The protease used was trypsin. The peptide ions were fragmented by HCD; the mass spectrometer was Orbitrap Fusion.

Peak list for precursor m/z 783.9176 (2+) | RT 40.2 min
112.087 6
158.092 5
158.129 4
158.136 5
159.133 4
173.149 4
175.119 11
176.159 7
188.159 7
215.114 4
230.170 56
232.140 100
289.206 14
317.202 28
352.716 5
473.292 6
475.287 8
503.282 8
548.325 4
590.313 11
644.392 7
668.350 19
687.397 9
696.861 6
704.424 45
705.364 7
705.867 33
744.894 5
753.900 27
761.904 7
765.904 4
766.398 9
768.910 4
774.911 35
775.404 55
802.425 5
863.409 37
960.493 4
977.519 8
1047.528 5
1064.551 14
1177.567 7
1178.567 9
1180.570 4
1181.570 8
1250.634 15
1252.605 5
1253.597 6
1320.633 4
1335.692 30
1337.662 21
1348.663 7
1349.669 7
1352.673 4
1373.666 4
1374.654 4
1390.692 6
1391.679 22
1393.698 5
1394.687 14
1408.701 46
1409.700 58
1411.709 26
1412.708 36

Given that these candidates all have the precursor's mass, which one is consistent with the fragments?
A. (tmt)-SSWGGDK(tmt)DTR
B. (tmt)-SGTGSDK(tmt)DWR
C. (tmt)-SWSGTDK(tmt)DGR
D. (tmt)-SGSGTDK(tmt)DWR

C, which is (tmt)-SWSGTDK(tmt)DGR.

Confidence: 0.99
Peaks accounted for:
imm(R-NH3) 112.09
y1-NH3 158.09
y1 175.12
y2-NH3 215.11
cleaved tag 230.17
y2 232.14
a1 289.21
b1 317.20
internal DK(tmt) 473.29
a2 475.29
b2 503.28
b3 590.31
b8(2+) 668.35
y4-NH3 687.40
b9(2+) 696.86
y4 704.42
precursor-H2O(2+) 774.91
precursor-NH3(2+) 775.40
y5-NH3 802.43
b6 863.41
y7-NH3 960.49
y7 977.52
y8-NH3 1047.53
y8 1064.55
y9 1250.63
b8 1335.69